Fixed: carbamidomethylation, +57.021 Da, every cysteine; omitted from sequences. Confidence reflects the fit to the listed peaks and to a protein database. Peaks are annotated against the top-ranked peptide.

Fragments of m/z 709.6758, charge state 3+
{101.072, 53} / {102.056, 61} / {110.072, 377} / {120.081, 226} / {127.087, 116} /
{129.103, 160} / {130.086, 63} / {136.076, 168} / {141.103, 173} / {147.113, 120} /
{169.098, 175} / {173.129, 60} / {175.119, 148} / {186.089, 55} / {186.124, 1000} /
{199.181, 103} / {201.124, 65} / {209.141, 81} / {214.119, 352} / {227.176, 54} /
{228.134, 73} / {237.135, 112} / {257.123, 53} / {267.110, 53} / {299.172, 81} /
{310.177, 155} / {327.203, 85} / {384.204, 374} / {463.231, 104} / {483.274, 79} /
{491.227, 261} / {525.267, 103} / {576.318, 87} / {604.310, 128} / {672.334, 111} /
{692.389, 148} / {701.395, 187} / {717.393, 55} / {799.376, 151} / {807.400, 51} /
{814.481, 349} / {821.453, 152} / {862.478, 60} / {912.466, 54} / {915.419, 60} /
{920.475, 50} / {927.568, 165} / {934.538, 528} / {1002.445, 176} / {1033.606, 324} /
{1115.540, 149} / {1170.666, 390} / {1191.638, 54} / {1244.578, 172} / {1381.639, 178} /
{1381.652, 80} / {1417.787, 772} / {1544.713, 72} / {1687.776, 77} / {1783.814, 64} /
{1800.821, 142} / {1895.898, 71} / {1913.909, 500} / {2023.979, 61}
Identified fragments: 101.072: Q immonium, 102.056: E immonium, 110.072: H immonium, 120.081: F immonium, 129.103: y1-H2O, 130.086: y1-NH3, 136.076: Y immonium, 147.113: y1, 173.129: int. LS-CO, 186.089: int. NA, 186.124: a2, 201.124: int. LS, 214.119: b2, 228.134: int. LN, 257.123: int. NAA, 267.110: int. HE, 299.172: int. LNA, 310.177: y2, 327.203: b3, 525.267: y4, 672.334: y5, 799.376: y13-H2O^2, 915.419: y7, 1002.445: y8, 1115.540: y9, 1244.578: y10, 1381.639: y11, 1544.713: y12, 1783.814: y15-NH3, 1800.821: y15, 1895.898: y16-H2O, 1913.909: y16
Match: NVLNAAYHELSNEFSQYK
Conf.: very strong, 99%
Not ruled out: -
Modifications: none
Bond coverage: 12 of 17
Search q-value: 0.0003
Protein's organism: Trypanosoma brucei
Precursor neutral mass: 2126.006 Da

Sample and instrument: Sample species: Trypanosoma brucei. Sample conditions: material: cells; time: bloodstream form. For digestion, trypsin was used. These spectra were measured on Q Exactive. The peak lists were processed by MaxQuant, which moves fragments of known charge to their 1+ m/z.